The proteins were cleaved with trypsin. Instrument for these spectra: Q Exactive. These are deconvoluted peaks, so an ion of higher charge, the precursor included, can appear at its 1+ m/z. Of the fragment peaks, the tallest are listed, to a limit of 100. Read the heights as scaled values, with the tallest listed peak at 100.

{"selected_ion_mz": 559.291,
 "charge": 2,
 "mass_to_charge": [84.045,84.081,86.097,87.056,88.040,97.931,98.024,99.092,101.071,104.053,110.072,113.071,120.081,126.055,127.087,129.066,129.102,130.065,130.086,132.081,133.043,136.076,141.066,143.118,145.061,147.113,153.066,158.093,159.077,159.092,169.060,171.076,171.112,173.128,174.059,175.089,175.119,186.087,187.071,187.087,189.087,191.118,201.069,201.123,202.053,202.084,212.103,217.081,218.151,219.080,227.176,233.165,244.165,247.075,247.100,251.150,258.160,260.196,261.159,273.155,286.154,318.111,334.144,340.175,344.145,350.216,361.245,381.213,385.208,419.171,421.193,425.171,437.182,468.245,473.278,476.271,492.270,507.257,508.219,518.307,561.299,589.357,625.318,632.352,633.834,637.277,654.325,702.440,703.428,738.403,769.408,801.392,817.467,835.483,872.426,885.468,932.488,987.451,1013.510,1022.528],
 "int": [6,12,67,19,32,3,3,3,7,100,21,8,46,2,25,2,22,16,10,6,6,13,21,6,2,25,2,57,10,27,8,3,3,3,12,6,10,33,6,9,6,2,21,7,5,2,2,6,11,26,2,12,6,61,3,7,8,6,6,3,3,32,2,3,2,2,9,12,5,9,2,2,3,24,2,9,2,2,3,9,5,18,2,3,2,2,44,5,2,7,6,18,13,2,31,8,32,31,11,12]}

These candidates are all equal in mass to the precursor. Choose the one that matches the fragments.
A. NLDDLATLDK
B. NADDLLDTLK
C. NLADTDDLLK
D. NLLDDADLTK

Option: B; peptide: NADDLLDTLK.

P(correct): 99%
What each peak is: 147.11 y_1, 260.20 y_2, 361.25 y_3, 476.27 y_4, 589.36 y_5, 702.44 y_6, 817.47 y_7, 932.49 y_8, 186.09 b_2, 129.10 y_1-H2O, 130.09 y_1-NH3, 169.06 b_2-NH3, 87.06 a_1, 158.09 a_2, 344.15 internal DDL, 84.08 K-NH3 immonium, 86.10 L/I immonium, 88.04 D immonium